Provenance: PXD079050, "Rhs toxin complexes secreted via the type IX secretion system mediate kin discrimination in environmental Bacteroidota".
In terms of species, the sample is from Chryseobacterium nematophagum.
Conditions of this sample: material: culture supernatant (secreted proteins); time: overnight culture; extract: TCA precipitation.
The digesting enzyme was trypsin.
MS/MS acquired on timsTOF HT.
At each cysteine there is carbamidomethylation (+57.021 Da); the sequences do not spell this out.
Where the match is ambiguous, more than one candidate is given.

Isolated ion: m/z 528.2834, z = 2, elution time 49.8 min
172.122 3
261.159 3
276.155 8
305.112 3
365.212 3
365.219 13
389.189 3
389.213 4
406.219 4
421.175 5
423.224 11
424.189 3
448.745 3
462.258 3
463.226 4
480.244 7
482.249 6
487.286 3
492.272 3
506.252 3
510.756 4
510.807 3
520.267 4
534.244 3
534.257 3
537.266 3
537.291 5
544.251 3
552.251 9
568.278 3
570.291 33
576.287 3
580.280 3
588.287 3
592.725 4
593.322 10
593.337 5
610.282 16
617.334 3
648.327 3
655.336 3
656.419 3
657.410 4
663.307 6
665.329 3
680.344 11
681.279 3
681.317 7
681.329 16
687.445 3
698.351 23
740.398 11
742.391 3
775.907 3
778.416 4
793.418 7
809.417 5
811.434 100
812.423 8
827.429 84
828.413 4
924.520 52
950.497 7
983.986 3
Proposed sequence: MILQFFEK (0.99)
Mods: none; Calculated mass: 1054.5521 Da; Intensity explained: 46%; Bonds covered: 6 of 7; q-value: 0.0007; Precursor neutral mass: 1054.552 Da; Order not shown by the fragments: E7-K8
Marked peaks:
mz,ion
276.155,y2
406.219,y6 2+
423.224,y3
424.189,internal FFE
570.291,y4
680.344,y5-H2O
681.329,y5-NH3
698.351,y5
793.418,y6-H2O
811.434,y6
924.520,y7
Probably co-isolated: NISFLDFAK (2+), giving y3 365.219, y4 480.244, y6 740.398, y7 827.429